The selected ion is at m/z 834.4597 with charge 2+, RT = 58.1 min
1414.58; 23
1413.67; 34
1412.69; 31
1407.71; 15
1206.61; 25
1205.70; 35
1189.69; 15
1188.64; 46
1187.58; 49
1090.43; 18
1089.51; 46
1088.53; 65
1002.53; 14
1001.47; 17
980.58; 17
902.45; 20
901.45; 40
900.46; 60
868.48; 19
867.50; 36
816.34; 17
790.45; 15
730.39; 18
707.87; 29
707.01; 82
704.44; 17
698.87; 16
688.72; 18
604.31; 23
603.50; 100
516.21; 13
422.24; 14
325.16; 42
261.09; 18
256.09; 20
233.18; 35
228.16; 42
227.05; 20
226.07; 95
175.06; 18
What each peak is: 175.06 = y1, 233.18 = a2, 261.09 = b2, 516.21 = y4, 603.50 = y10^2+, 704.44 = y12^2+, 730.39 = y6, 867.50 = y7, 868.48 = y7 iso1, 980.58 = y8, 1205.70 = y10, 1206.61 = y10 iso1, 1407.71 = y12
Sequence: FLSDPQIHTILVER
Conf.: 99%
Elemental formula: C76H122N20O22; Backbone bonds with an ion: 7 of 13; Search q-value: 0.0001; Neutral mass: 1666.905 Da; Residues whose order the peaks leave open: F1-L2, S3-D4, P5-Q6, T9-I10, L11-E13

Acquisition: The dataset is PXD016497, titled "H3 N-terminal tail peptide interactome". Sample organism: Xenopus laevis. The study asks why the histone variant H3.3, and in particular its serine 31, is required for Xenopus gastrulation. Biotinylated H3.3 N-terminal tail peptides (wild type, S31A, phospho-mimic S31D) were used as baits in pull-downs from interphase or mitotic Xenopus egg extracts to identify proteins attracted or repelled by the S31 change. Sample details: material: egg extract; extract: biotinylated H3.3 N-terminal tail peptide pull-down, streptavidin beads. For digestion, trypsin was used. The instrument was Orbitrap Fusion, and the fragmentation method was HCD. MS2 resolution: low (0.5 m/z tolerance).